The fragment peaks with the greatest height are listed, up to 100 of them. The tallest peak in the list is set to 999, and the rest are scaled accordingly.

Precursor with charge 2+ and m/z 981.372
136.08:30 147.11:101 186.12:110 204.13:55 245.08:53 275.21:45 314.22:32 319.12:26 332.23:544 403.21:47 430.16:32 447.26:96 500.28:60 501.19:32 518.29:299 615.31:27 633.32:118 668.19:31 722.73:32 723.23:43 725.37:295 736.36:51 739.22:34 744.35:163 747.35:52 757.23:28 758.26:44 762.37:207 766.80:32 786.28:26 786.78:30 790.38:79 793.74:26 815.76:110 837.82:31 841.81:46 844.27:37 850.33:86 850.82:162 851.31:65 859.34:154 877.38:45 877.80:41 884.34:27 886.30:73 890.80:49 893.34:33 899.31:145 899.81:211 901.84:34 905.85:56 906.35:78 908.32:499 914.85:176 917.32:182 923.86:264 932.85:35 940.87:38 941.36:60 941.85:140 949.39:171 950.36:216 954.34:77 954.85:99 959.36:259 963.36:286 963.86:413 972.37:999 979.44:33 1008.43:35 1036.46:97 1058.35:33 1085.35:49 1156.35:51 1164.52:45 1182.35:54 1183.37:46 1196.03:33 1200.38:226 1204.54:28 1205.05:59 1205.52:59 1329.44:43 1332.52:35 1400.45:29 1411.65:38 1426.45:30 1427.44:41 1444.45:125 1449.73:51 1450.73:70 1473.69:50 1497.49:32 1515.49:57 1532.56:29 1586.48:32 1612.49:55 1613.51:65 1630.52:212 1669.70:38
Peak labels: 147.11 y1; 186.12 int. GK; 245.08 b2; 275.21 y2; 314.22 y3-H2O; 332.23 y3; 430.16 b4; 447.26 y4; 500.28 y5-H2O; 501.19 b5; 518.29 y5; 615.31 y6-H2O; 633.32 y6; 668.19 b6; 739.22 b7; 744.35 y7-H2O; 762.37 y7; 766.80 y14^2; 850.33 y16-H2O^2; 850.82 y16-NH3^2; 859.34 y16^2; 899.31 b17-H2O^2; 899.81 b17-NH3^2; 908.32 b17^2; 914.85 y17-H2O^2; 923.86 y17^2; 972.37 precursor-H2O^2; 1008.43 y9; 1085.35 b10; 1200.38 b11; 1426.45 b13-H2O; 1427.44 b13-NH3; 1444.45 b13; 1497.49 b14-H2O; 1515.49 b14; 1630.52 b15
Candidates, best first:
* DEGQAEATNMDEDADGKK + a calcium ion in place of two protons (+37.947 Da) (site open), probability 90%

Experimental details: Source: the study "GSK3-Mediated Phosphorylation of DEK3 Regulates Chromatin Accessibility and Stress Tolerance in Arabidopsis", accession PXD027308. The sample was prepared from Arabidopsis thaliana. Enzymatic digestion was performed using trypsin. Peptides were fragmented with HCD and the spectra were recorded on Q Exactive.